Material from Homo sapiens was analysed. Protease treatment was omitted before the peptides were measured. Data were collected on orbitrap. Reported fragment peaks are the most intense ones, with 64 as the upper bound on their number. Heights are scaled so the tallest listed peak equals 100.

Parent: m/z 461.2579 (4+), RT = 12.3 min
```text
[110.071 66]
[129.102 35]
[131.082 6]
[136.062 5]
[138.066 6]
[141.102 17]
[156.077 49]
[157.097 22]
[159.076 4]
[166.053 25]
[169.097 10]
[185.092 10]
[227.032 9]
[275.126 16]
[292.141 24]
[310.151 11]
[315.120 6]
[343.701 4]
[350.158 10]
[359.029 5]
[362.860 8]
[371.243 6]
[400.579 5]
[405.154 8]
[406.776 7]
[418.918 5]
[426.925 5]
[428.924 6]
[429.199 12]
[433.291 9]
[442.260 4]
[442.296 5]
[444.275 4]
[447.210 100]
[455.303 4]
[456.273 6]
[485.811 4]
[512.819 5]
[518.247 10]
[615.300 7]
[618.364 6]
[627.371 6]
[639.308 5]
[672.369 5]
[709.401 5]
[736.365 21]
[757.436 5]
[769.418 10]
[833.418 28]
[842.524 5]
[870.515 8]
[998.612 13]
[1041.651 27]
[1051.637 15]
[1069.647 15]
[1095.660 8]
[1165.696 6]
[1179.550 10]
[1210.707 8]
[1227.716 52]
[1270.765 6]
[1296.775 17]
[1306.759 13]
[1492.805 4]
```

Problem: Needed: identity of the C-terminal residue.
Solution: Histidine, symbol H.

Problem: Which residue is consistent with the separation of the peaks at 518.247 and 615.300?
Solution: The match is proline (P): gap 97.053, residue mass 97.053.

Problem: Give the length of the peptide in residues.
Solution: Length: 18 residues.

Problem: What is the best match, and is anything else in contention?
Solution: ADKRSKALKASAPAPGHH
Assignment confidence: 0.99

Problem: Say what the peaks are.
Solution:
156.08,y1
350.16,y3
447.21,y4
518.25,y5
615.30,y6
343.70,b6++
757.44,b7
870.52,b8
998.61,b9
1069.65,b10
1227.72,b12
442.26,b13+++
138.07,y1-H2O
275.13,y2-H2O
429.20,y4-H2O
1051.64,b10-H2O
1306.76,b13-H2O
159.08,a2
842.52,a8
1041.65,a10
141.10,internal-AP-CO
169.10,internal-AP
292.14,internal-PGH
110.07,H immonium

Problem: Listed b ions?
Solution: b6, b7, b8, b9, b10, b12 and b13.

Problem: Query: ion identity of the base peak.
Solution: Peak at m/z 447.210, assigned y4: the last 4 residues (PGHH), charge 1+.

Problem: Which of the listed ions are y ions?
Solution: y1, y3, y4, y5 and y6.